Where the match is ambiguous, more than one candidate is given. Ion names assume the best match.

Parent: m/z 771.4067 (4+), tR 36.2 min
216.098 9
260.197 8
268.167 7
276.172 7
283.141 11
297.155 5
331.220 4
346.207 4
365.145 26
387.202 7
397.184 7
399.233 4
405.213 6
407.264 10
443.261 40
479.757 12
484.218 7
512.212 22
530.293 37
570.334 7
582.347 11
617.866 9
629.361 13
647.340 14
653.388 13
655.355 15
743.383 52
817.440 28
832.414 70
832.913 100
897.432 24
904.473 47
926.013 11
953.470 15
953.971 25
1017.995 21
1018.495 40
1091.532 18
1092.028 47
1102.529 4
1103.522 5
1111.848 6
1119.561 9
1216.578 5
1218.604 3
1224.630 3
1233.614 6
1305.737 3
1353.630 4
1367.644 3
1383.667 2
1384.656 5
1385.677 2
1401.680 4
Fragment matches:
- 346.21: y3
- 443.26: y4
- 530.29: y5
- 629.36: y6
- 817.44: y8
- 904.47: y9
- 1119.56: y11
- 1233.61: y12
- 399.23: b3
- 655.36: b5
- 582.35: b10²⁺
- 617.87: b11²⁺
- 653.39: b12²⁺
- 1102.53: y11-NH3
- 1216.58: y12-NH3
- 1384.66: y14-NH3
- 268.17: PAV internal
- 283.14: PAN internal
- 297.16: PAQ internal
- 397.18: PANN internal
Interpretation: RLEQQKPAVIAASTTSPANNTSSTVSPAQK
Assignment confidence: 90%
Mods: none
Chemical formula: C129H220N40O47
Calculated mass: 3081.6055 Da
Precursor error: -2.5 ppm
Precursor neutral mass: 3081.598 Da
Order not fixed by the main ion series: R1-E3, K6-I10, S13-A18, N20-T21, S23-T24, A28-K30

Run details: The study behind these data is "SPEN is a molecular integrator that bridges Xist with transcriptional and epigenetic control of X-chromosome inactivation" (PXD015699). organism=Mus musculus. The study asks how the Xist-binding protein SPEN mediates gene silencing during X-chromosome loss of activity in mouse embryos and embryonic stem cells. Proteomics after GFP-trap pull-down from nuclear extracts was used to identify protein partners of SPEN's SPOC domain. Sample conditions: material: nuclear extract; extract: GFP-trap immunoprecipitate. Peptides were produced with trypsin as the protease. The spectra come from Q Exactive HF-X, and fragmentation was by HCD.